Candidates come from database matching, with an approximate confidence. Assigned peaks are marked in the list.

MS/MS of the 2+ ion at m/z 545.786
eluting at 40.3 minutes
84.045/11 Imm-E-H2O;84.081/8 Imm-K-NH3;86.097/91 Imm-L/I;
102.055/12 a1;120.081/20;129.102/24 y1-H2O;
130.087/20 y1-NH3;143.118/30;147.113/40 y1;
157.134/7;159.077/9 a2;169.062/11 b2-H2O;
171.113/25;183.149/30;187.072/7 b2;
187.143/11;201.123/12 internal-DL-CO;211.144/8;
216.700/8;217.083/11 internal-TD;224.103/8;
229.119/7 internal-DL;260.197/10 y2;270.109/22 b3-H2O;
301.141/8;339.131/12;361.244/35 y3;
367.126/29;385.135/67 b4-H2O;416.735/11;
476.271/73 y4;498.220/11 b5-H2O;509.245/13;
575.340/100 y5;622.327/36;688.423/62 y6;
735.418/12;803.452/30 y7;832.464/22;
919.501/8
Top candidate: EGTDLVDTLK
Conf.: 0.99
Other candidates: none
Modified residues: none; Molecular formula: C46H79N11O19; Explained intensity: 69%; Bonds covered: 8 of 9; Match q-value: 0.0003; Order not fixed by the main ion series: E1-G2

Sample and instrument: The sample: organism: biofilm bacterial community (Sphingomonas, Caulobacter, Acidovorax); material: biofilm scraped from pool wall; setting: storage pool for radioactive materials in a nuclear facility. Digestion protease: trypsin. The spectra were recorded on Q Exactive HF.